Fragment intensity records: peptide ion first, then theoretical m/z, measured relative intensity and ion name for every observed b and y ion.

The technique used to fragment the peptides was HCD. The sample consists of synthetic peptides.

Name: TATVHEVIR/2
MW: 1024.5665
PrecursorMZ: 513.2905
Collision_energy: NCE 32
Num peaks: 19
173.092 30 b2
175.119 14 y1
274.140 22 b3
288.203 5 y2
327.190 71 y5^2+
373.208 1 b4
376.724 16 y6^2+
387.271 13 y3
427.248 40 y7^2+
462.767 19 y8^2+
510.267 3 b5
516.314 39 y4
639.310 3 b6
653.373 100 y5
738.378 4 b7
752.441 30 y6
851.462 2 b8
853.489 47 y7
924.526 3 y8

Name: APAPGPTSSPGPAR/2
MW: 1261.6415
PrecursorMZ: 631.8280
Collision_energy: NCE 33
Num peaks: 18
169.097 34 b2
175.119 13 y1
240.134 15 b3
337.187 3 b4
394.208 2 b5
435.227 27 y9^2+
463.738 6 y10^2+
497.283 14 y5
512.265 100 y11^2+
547.783 19 y12^2+
584.315 7 y6
596.309 10 y13^2+
671.347 13 y7
772.395 6 y8
869.448 14 y9
926.469 21 y10
1023.522 32 y11
1094.559 15 y12

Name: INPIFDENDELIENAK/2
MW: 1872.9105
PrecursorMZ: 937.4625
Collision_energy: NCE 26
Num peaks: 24
147.113 2 y1
218.150 3 y2
228.134 24 b2
325.187 17 b3
332.193 8 y3
438.271 10 b4
461.235 15 y4
574.320 9 y5
585.340 3 b5
687.404 5 y6
718.831 3 y12^2+
775.373 1 y13^2+
816.446 5 y7
823.899 100 y14^2+
829.409 2 b7
880.921 5 y15^2+
931.473 5 y8
1045.516 8 y9
1174.559 9 y10
1289.586 18 y11
1300.606 1 b11
1436.654 26 y12
1549.738 1 y13
1646.791 4 y14

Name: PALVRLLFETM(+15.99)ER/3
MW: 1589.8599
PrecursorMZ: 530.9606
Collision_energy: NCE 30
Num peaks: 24
169.097 24 b2
175.119 7 y1
269.179 5 b5^2+
282.181 4 b3
304.162 1 y2
325.721 4 b6^2+
382.263 7 b7^2+
414.681 2 y6^2+
451.197 2 y3
455.797 3 b8^2+
520.319 2 b9^2+
537.351 1 b5
552.245 9 y4
605.816 3 y9^2+
650.435 5 b6
655.350 20 y10^2+
681.287 7 y5
711.892 81 y11^2+
747.411 100 y12^2+
763.519 6 b7
828.356 8 y6
910.587 3 b8
941.440 1 y7
1054.524 1 y8

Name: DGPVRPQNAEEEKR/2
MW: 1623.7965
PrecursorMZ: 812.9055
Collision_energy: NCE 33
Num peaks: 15
175.119 14 y1
270.108 1 b3
303.214 17 y2
369.177 1 b4
432.257 3 y3
525.278 3 b5
550.770 1 y9^2+
561.299 3 y4
755.392 100 y13^2+
761.379 1 y6
1064.512 2 b10
1100.533 8 y9
1193.555 2 b11
1322.597 5 b12
1450.692 4 b13

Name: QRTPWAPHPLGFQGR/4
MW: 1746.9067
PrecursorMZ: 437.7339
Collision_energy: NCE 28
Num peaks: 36
175.119 6 y1
180.603 1 y3^2+
232.140 21 y2
242.137 1 b4^2+
254.137 2 y4^2+
285.167 5 b2
335.177 7 b5^2+
360.199 27 y3
370.696 9 b6^2+
386.215 20 b3
387.716 35 y7^2+
419.222 4 b7^2+
454.907 5 y12^3+
456.246 42 y8^2+
483.267 3 b4
487.751 11 b8^2+
504.772 34 y9^2+
506.265 2 b13^3+
507.267 6 y4
536.278 2 b9^2+
540.291 33 y10^2+
540.623 5 y14^3+
564.289 39 y5
592.820 2 b10^2+
621.331 17 b11^2+
633.331 10 y11^2+
669.347 11 b5
677.373 14 y6
681.857 3 y12^2+
694.865 4 b12^2+
732.381 1 y13^2+
740.384 9 b6
774.426 100 y7
911.485 5 y8
974.495 2 b8
1008.537 3 y9

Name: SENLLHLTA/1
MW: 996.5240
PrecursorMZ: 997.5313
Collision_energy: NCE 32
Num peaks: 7
217.082 19 b2
331.125 52 b3
441.246 46 y4
444.209 71 b4
557.293 30 b5
694.352 100 b6
807.436 52 b7

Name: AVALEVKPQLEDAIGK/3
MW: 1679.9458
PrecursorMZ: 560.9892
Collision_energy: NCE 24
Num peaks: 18
147.113 4 y1
171.113 32 b2
204.134 2 y2
242.150 20 b3
355.234 3 b4
388.255 1 y4
437.237 1 y8^2+
484.277 2 b5
485.764 3 y9^2+
503.282 2 y5
549.811 6 y10^2+
599.346 17 y11^2+
647.356 4 b12^2+
663.867 40 y12^2+
720.409 34 y13^2+
745.409 6 y7
755.927 100 y14^2+
970.520 6 y9

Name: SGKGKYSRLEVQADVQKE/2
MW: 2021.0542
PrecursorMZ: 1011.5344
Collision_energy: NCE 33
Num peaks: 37
148.060 2 y1
273.156 7 b3
276.155 68 y2
330.177 13 b4
404.214 13 y3
458.272 8 b5
503.282 16 y4
553.801 6 b10^2+
603.336 11 b11^2+
618.309 9 y5
621.336 7 b6
667.365 20 b12^2+
689.346 8 y6
702.883 15 b13^2+
708.367 2 b7
760.397 100 b14^2+
809.931 37 b15^2+
817.405 5 y7
864.469 9 b8
873.960 36 b16^2+
875.460 4 y15^2+
916.473 5 y8
938.008 17 b17^2+
939.508 2 y16^2+
977.553 4 b9
1045.516 2 y9
1106.595 28 b10
1158.600 2 y10
1205.664 16 b11
1333.722 16 b12
1401.733 4 y12
1404.759 11 b13
1519.786 77 b14
1564.797 7 y13
1618.855 21 b15
1746.913 13 b16
1749.913 3 y15

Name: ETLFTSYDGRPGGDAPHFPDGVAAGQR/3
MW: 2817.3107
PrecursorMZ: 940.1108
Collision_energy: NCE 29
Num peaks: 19
175.119 15 y1
231.098 17 b2
344.182 16 b3
577.789 10 y11^2+
626.315 16 y12^2+
658.363 39 y7
661.834 17 y13^2+
870.443 100 y9
901.411 40 b17^2+
931.456 39 y19^2+
974.945 8 b18^2+
988.970 12 y20^2+
1017.511 17 y10
1070.501 15 y21^2+
1114.017 14 y22^2+
1164.541 36 y23^2+
1238.075 20 y24^2+
1322.660 14 y13
1496.665 17 b14

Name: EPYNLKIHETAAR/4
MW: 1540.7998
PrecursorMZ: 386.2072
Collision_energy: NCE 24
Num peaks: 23
175.119 10 y1
209.624 3 y4^2+
246.156 9 y2
309.179 1 y8^3+
317.193 14 y3
332.515 1 b8^3+
342.675 15 y6^2+
346.873 23 y9^3+
384.888 72 y10^3+
399.217 21 y7^2+
418.241 29 y4
439.242 100 y11^3+
463.264 38 y8^2+
471.593 25 y12^3+
498.269 1 b8^2+
519.806 35 y9^2+
547.283 18 y5
576.828 24 y10^2+
658.359 6 y11^2+
684.342 10 y6
684.351 10 b12^2+
797.426 6 y7
925.521 1 y8

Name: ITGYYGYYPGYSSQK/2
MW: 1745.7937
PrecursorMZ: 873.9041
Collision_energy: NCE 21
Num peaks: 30
147.113 2 y1
215.139 13 b2
272.160 6 b3
275.171 2 y2
362.203 5 y3
435.224 21 b4
449.235 13 y4
598.287 23 b5
612.299 2 y5
655.309 8 b6
656.796 8 y11^2+
669.320 4 y6
738.328 4 y12^2+
766.373 100 y7
766.838 14 y13^2+
817.362 15 y14^2+
818.372 23 b7
929.436 54 y8
981.435 32 b8
1078.488 1 b9
1092.500 18 y9
1135.510 1 b10
1149.521 71 y10
1298.573 6 b11
1312.584 50 y11
1385.605 2 b12
1475.648 4 y12
1532.669 14 y13
1600.695 1 b14
1633.717 2 y14